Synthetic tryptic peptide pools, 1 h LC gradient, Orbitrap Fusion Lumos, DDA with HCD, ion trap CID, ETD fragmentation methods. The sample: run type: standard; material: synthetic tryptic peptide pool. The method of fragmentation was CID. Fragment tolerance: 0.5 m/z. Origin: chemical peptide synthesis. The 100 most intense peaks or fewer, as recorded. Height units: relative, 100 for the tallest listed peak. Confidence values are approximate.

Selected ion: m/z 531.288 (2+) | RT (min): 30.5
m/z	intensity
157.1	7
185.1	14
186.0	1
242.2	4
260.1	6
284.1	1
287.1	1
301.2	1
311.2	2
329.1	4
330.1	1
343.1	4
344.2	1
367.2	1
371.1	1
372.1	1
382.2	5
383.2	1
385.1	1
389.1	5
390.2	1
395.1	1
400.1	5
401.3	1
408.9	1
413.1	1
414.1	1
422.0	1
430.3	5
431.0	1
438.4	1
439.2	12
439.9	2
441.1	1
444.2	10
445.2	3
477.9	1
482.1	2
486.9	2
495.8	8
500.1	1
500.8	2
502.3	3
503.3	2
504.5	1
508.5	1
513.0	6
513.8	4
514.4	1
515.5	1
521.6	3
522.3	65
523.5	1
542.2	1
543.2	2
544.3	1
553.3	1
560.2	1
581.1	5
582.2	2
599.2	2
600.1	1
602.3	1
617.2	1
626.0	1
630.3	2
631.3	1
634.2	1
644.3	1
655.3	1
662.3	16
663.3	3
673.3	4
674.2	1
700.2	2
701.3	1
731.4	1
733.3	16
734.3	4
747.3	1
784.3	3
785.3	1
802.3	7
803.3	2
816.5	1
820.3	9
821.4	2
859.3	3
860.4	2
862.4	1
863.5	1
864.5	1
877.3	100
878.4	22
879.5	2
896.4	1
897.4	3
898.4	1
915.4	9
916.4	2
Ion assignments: 157.1 a2; 185.1 b2; 260.1 y2; 329.1 b4; 382.2 b5-H2O; 383.2 b5-H2O M+1; 389.1 y3; 390.2 y3 M+1; 400.1 b5; 401.3 b5 M+1; 439.2 y8++; 495.8 y9++; 502.3 y4; 522.3 precursor-H2O++; 662.3 y5; 663.3 y5 M+1; 673.3 b7; 674.2 b7 M+1; 733.3 y6; 734.3 y6 M+1; 784.3 b8-H2O; 785.3 b8-H2O M+1; 802.3 b8; 820.3 y7; 821.4 y7 M+1; 859.3 y8-H2O; 877.3 y8; 878.4 y8 M+1; 897.4 b9-H2O; 898.4 b9-H2O M+1; 915.4 b9; 916.4 b9 M+1
Possible identities: {"ALGSAC[Carbamidomethyl]IEIK": "99%"}
Mods: carbamidomethylation on C6
Theoretical neutral mass: 1060.5587 Da
Share of listed intensity explained: 75%
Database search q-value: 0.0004
Precursor neutral mass: 1060.561 Da
Residues whose order the peaks leave open: none